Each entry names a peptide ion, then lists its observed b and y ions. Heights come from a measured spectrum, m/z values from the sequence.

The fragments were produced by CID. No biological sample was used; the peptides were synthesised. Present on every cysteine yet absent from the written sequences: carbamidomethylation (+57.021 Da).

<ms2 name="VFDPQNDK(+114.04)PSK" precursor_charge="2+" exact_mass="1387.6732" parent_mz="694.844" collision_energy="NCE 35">
<mz_values>247.144 331.198 362.171 514.262 571.775 573.336 587.282 645.310 688.362 802.405 816.352 930.464 1027.517 1058.490 1142.544 1242.575</mz_values>
<intensity_values>2 12 8 100 43 17 3 7 2 6 8 2 23 9 9 1</intensity_values>
<ion>"b2" "y3" "b3" "y8 2+" "y9 2+" "y4" "b5" "y10 2+" "y5" "y6" "b7" "y7" "y8" "b8" "y9" "b10"</ion>
</ms2>

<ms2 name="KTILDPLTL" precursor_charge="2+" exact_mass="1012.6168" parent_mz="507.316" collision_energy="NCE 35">
<mz_values>233.150 343.234 441.768 443.286 456.318 558.313 571.345 671.397 781.482 784.482 882.529</mz_values>
<intensity_values>50 4 100 58 40 30 62 6 86 2 90</intensity_values>
<ion>"y2" "b3" "b8 2+" "y4" "b4" "y5" "b5" "y6" "b7" "y7" "b8"</ion>
</ms2>

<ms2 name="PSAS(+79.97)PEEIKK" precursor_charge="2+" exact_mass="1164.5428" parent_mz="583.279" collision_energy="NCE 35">
<mz_values>275.208 388.292 491.236 517.334 534.752 743.430 778.266 891.350 910.428 981.465 1019.445</mz_values>
<intensity_values>1 2 4 2 100 7 1 1 1 1 2</intensity_values>
<ion>"y2" "y3" "y8 2+" "y4" "y9 2+" "y6" "b7" "b8" "y7" "y8" "b9"</ion>
</ms2>

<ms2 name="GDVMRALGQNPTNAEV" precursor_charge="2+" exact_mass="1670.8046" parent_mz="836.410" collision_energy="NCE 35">
<mz_values>318.166 432.209 559.266 570.285 620.809 630.303 677.830 700.851 713.349 743.387 744.352 750.385 777.870 800.408 872.411 928.467 929.432 1042.510 1113.553 1139.563 1240.610 1269.655 1354.653 1425.690</mz_values>
<intensity_values>2 2 7 2 5 52 18 7 39 47 41 1 100 16 4 45 50 70 5 2 8 3 11 6</intensity_values>
<ion>"y3" "y4" "b5" "b11 2+" "b12 2+" "b6" "b13 2+" "y13 2+" "b14 2+" "b7" "y7" "y14 2+" "b15 2+" "b8" "y8" "b9" "y9" "b10" "y11" "b11" "b12" "y12" "b13" "b14"</ion>
</ms2>

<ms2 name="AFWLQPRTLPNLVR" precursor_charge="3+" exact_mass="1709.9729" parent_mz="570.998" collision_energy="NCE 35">
<mz_values>219.113 299.687 405.192 501.314 518.276 533.330 557.314 597.359 598.367 646.335 653.901 746.941</mz_values>
<intensity_values>6 2 7 1 5 29 9 20 10 6 29 100</intensity_values>
<ion>"b2" "y5 2+" "b3" "y4" "b4" "y9 2+" "b9 2+" "y10 2+" "y5" "b5" "y11 2+" "y12 2+"</ion>
</ms2>

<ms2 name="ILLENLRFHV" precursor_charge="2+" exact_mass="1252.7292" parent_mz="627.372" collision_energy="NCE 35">
<mz_values>227.175 255.145 340.259 393.224 402.214 426.769 457.746 469.302 514.288 558.315 568.832 570.830 583.345 671.399 696.429 785.442 852.530 914.484 999.599 1027.568 1136.657 1140.652</mz_values>
<intensity_values>19 10 6 4 11 2 11 5 99 24 100 45 8 14 2 34 22 34 30 39 1 1</intensity_values>
<ion>"b2" "y2" "b3" "y6 2+" "y3" "b7 2+" "y7 2+" "b4" "y8 2+" "y4" "b9 2+" "y9 2+" "b5" "y5" "b6" "y6" "b7" "y7" "b8" "y8" "b9" "y9"</ion>
</ms2>

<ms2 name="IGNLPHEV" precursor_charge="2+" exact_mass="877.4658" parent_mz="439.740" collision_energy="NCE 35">
<mz_values>171.113 247.129 285.156 354.687 381.201 383.198 384.188 398.240 481.241 594.325 632.352 708.367 761.394 765.389</mz_values>
<intensity_values>12 2 29 12 18 3 9 33 100 20 5 34 4 37</intensity_values>
<ion>"b2" "y2" "b3" "y6 2+" "b7 2+" "y7 2+" "y3" "b4" "y4" "y5" "b6" "y6" "b7" "y7"</ion>
</ms2>

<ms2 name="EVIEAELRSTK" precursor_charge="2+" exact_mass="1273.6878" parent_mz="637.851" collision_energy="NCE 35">
<mz_values>229.118 248.160 335.193 342.202 402.732 467.254 470.759 471.245 491.294 514.275 523.796 542.282 573.330 604.378</mz_values>
<intensity_values>21 4 15 9 19 21 2 9 30 8 100 6 21 60</intensity_values>
<ion>"b2" "y2" "y3" "b3" "y7 2+" "y8 2+" "b8 2+" "b4" "y4" "b9 2+" "y9 2+" "b5" "y10 2+" "y5"</ion>
</ms2>

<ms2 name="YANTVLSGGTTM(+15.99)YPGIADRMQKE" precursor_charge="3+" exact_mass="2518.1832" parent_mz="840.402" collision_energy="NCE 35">
<mz_values>349.151 450.198 549.267 572.793 654.324 662.351 691.356 749.383 778.366 806.404 828.890 857.400 877.420 885.911 929.427 985.969 1035.503 1086.027 1143.049 1144.578</mz_values>
<intensity_values>1 1 5 2 2 2 1 2 3 1 3 8 2 29 33 100 13 6 7 1</intensity_values>
<ion>"b3" "b4" "b5" "y10 2+" "y11 2+" "b6" "y5" "b7" "y13 2+" "b8" "y14 2+" "y15 2+" "y7" "y16 2+" "y17 2+" "y18 2+" "y19 2+" "y20 2+" "y21 2+" "y10"</ion>
</ms2>

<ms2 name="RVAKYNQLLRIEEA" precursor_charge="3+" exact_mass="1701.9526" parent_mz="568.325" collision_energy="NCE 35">
<mz_values>219.098 228.158 256.177 309.166 327.214 366.711 422.250 430.741 455.309 461.224 486.280 487.283 543.301 543.825 617.325 618.372 621.875 624.833 678.417 688.880 724.399 730.409 732.415 742.938 773.933 807.460 843.493 860.474 971.552 1085.595 1086.642</mz_values>
<intensity_values>3 2 3 5 17 10 10 7 24 7 16 22 3 3 24 19 34 5 21 3 3 83 14 100 5 67 50 2 12 3 3</intensity_values>
<ion>"y2" "b4 2+" "b2" "y5 2+" "b3" "b6 2+" "y7 2+" "b7 2+" "b4" "y4" "y8 2+" "b8 2+" "y9 2+" "b9 2+" "y5" "b5" "b10 2+" "y10 2+" "b11 2+" "y11 2+" "y12 2+" "y6" "b6" "b12 2+" "y13 2+" "b13 2+" "y7" "b7" "y8" "y9" "b9"</ion>
</ms2>